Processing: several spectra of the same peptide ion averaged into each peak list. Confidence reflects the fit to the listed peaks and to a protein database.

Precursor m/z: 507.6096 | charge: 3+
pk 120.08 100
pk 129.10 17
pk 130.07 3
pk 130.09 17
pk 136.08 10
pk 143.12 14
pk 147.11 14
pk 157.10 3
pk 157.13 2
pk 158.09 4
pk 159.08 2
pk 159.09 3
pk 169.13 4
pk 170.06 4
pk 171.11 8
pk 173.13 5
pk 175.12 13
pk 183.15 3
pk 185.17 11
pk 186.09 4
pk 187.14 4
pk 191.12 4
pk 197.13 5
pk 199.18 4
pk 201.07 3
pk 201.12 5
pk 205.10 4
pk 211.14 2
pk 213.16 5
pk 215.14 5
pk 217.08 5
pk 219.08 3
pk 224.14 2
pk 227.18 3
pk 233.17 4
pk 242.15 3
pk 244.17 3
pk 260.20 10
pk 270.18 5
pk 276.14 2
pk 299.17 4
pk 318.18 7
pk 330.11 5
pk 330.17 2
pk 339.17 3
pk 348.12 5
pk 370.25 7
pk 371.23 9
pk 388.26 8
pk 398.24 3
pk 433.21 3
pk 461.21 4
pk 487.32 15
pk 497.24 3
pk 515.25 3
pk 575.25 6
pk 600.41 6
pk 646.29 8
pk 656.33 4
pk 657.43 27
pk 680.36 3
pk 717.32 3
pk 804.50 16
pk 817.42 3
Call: MSEINAAFGLVQLK, 0.99
Elemental formula: C68H113N17O20S | Monoisotopic mass: 1519.8069 Da | Bonds covered: 12 of 13
Peak assignments: 147.11 [y1], 260.20 [y2], 388.26 [y3], 487.32 [y4], 244.17 [y4^2], 600.41 [y5], 657.43 [y6], 804.50 [y7], 219.08 [b2], 348.12 [b3], 461.21 [b4], 575.25 [b5], 646.29 [b6], 717.32 [b7], 129.10 [y1-18], 130.09 [y1-17], 370.25 [y3-18], 371.23 [y3-17], 201.07 [b2-18], 330.11 [b3-18], 433.21 [a4], 143.12 [internal GL-28], 158.09 [internal NA-28], 171.11 [internal GL], 185.17 [internal LV-28], 186.09 [internal NA], 205.10 [internal FG], 213.16 [internal LV], 217.08 [internal SE], 242.15 [internal QL], 270.18 [internal GLV], 276.14 [internal AFG], 299.17 [internal INA], 318.18 [internal FGL], 330.17 [internal SEI], 398.24 [internal GLVQ], 120.08 [imm(F)]

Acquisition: The specimen is from Escherichia coli. Note that fragmentation was by HCD.